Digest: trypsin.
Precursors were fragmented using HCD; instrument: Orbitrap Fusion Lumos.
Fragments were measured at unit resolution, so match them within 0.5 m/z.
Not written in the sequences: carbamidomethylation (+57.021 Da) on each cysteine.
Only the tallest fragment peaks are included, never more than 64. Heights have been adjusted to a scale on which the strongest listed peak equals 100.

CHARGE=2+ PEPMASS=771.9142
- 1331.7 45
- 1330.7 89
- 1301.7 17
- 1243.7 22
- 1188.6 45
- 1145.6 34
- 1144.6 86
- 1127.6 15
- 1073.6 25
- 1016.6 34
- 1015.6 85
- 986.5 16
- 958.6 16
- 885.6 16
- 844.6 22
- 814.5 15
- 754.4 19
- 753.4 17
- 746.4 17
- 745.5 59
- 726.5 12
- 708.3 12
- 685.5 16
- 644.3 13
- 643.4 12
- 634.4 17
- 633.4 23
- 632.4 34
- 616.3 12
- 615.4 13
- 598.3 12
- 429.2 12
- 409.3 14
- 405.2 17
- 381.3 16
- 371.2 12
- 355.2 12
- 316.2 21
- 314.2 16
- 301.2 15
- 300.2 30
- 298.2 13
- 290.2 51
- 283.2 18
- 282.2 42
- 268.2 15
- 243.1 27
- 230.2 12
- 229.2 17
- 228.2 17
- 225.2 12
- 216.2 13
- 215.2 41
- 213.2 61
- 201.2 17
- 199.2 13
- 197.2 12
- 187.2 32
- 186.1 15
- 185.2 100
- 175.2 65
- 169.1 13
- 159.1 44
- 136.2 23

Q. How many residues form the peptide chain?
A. A total of 14 residues.

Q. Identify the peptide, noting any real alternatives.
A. LVSVEGNVLNLDDR (0.99)

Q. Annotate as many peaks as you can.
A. y1 +R = 175.2 | y2 +D = 290.2 | y3 +D = 405.2 | y5 +NL = 632.4 | y6 +L = 745.5 | y7 +V = 844.6 | y8 +N = 958.6 | y9 +G = 1015.6 | y10 +E = 1144.6 | y11 +V = 1243.7 | y12 +S = 1330.7 | b2 +LV = 213.2 | b3 +S = 300.2 | y5-17 = 615.4 | y10-17 = 1127.6 | b3-18 = 282.2 | b4-18 = 381.3 | a2 = 185.2 | a4 = 371.2 | y6 isotope = 746.4 | y9 isotope = 1016.6 | y10 isotope = 1145.6 | y12 isotope = 1331.7

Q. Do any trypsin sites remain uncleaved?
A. Zero missed sites.